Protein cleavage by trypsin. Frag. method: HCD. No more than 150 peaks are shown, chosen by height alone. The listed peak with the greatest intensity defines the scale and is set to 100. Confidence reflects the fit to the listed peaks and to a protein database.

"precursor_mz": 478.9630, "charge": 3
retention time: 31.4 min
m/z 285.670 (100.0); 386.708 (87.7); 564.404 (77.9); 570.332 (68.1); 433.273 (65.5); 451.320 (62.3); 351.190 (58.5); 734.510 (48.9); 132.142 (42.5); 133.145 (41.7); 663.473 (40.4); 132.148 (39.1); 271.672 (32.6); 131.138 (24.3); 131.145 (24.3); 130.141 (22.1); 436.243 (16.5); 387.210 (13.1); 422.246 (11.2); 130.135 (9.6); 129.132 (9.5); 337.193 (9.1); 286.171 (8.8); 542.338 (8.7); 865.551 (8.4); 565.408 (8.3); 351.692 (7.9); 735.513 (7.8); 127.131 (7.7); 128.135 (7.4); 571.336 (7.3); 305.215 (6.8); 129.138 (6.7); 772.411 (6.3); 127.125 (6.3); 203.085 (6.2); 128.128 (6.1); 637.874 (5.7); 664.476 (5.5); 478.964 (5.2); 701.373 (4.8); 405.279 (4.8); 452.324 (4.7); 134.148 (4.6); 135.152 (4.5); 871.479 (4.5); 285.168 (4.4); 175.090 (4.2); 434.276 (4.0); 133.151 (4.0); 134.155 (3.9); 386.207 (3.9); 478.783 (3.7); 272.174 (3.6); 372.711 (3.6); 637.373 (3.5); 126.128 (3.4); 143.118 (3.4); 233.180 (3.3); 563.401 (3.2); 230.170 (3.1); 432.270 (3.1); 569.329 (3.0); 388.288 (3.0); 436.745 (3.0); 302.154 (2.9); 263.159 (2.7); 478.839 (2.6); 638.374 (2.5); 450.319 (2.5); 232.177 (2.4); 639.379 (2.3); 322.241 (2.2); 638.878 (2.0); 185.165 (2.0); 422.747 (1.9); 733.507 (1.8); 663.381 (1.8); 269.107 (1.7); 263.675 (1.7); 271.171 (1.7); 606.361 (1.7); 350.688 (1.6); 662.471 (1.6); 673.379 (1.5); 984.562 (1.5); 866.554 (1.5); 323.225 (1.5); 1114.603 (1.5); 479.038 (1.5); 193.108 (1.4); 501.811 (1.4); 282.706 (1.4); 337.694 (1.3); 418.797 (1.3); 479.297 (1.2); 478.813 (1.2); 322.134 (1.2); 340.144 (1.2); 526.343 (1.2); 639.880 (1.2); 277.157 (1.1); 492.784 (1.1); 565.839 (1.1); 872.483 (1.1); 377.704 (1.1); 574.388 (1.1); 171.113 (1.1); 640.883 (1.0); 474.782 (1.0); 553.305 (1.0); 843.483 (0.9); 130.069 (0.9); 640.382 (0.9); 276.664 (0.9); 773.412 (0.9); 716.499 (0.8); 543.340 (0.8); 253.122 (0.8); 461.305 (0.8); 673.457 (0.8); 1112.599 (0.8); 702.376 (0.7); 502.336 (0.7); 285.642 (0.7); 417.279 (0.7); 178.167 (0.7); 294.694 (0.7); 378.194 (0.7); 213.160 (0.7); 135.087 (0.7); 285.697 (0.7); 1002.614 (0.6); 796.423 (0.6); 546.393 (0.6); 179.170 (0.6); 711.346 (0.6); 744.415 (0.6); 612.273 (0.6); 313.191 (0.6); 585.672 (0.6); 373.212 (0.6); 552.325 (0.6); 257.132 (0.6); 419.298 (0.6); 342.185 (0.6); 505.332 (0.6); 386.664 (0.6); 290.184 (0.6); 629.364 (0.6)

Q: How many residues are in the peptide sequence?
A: Number of residues: 7.

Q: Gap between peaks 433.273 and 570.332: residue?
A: Here the gap is 137.059, a match for histidine (H) with its residue mass of 137.059.

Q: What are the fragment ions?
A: 126.128: tag reporter, 127.125: tag reporter, 127.131: tag reporter, 128.128: tag reporter, 128.135: tag reporter, 129.132: tag reporter, 129.138: tag reporter, 130.135: tag reporter, 130.141: tag reporter, 131.138: tag reporter, 131.145: tag reporter, 132.142: tag reporter, 132.148: tag reporter, 133.145: tag reporter, 133.151: tag reporter, 134.148: tag reporter, 134.155: tag reporter, 135.152: tag reporter, 143.118: internal AV-CO, 171.113: internal AV, 175.090: internal MA-CO, 185.165: internal VL-CO, 203.085: internal MA, 213.160: internal VL, 269.107: internal HM, 276.664: b2-H2O²⁺, 277.157: b2-NH3²⁺, 282.706: y2²⁺, 285.670: b2²⁺, 286.171: b2²⁺ M+1, 302.154: internal MAV, 305.215: intact tag, 340.144: internal HMA, 342.185: b3-H2O²⁺, 351.190: b3²⁺, 351.692: b3²⁺ M+1, 377.704: b4-H2O²⁺, 378.194: b4-NH3²⁺, 386.708: b4²⁺, 387.210: b4²⁺ M+1, 405.279: a1, 433.273: b1, 434.276: b1 M+1, 436.243: b5²⁺, 436.745: b5²⁺ M+1, 451.320: y1, 452.324: y1 M+1, 478.964: p³⁺, 479.297: p³⁺ M+1, 492.784: b6²⁺, 501.811: y6²⁺, 542.338: a2, 543.340: a2 M+1, 546.393: y2-H2O, 552.325: b2-H2O, 553.305: b2-NH3, 564.404: y2, 565.408: y2 M+1, 570.332: b2, 571.336: b2 M+1, 663.473: y3, 664.476: y3 M+1, 673.379: a3, 701.373: b3, 702.376: b3 M+1, 716.499: y4-H2O, 734.510: y4, 735.513: y4 M+1, 744.415: a4, 772.411: b4, 773.412: b4 M+1, 843.483: a5, 865.551: y5, 866.554: y5 M+1, 871.479: b5, 872.483: b5 M+1, 984.562: b6, 1002.614: y6

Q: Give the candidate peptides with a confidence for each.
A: [+304.2071]-QHMAVLK[+304.2071]
Chance of being right: 0.99

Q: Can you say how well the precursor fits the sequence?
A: Calculation gives m/z 478.9631, hence an error of -0.1 ppm.